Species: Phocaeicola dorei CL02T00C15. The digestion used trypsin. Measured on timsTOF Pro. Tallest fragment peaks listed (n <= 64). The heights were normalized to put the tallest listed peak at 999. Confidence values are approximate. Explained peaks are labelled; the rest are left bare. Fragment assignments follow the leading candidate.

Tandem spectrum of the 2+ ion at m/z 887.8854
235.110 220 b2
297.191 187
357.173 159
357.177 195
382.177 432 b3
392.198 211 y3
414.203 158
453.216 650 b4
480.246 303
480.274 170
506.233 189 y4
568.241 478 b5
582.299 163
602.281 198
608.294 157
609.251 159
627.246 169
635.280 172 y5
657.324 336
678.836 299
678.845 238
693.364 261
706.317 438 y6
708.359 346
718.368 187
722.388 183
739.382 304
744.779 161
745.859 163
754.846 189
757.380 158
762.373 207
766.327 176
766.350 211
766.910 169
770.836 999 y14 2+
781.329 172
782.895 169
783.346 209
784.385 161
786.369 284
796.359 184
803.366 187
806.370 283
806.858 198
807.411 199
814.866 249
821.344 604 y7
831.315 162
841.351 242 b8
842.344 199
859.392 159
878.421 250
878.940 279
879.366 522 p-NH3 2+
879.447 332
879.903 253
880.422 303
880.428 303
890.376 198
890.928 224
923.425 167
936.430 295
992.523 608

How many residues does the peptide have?
16 amino acid residues.

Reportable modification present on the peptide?
Negative.

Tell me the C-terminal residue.
Lysine, K.

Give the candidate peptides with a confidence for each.
1. AYFADGSELDAENMNK | confident

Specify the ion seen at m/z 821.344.
Ion y7 is the peak at m/z 821.344: the last 7 residues (DAENMNK), charge 1+.

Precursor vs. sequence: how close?
The error is +2.6 ppm, given a calculated m/z of 887.8831.